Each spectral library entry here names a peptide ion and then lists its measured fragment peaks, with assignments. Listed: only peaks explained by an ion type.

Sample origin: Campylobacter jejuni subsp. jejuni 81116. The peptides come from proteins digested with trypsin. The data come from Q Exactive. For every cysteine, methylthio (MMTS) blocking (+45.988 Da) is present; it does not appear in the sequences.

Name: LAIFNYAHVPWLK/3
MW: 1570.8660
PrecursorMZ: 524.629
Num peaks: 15
110.0716 47 immonium H
120.0810 100 immonium F
136.0758 26 immonium Y
147.1127 30 y1
157.1333 64 a2
185.1317 41 b2
256.1439 11 int(PW-28)
260.1945 21 y2
262.1185 23 int(FN)
284.1399 25 int(PW)
397.2229 9 int(PWL)
486.2102 9 int(NYAH)
543.3293 60 y4
637.8334 14 y10^2
642.3981 12 y5
Confidence: very high

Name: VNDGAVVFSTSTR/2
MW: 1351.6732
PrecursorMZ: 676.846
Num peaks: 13
120.0810 28 immonium F
175.1169 28 y1
214.1192 17 b2
287.0978 16 int(NDG)
358.1355 24 int(NDGA)
440.1752 16 b5-17
551.2789 23 y5
698.3467 65 y6
797.4144 100 y7
896.4824 66 y8
967.5107 20 y9
1024.5414 36 y10
1139.5708 42 y11
Confidence: very high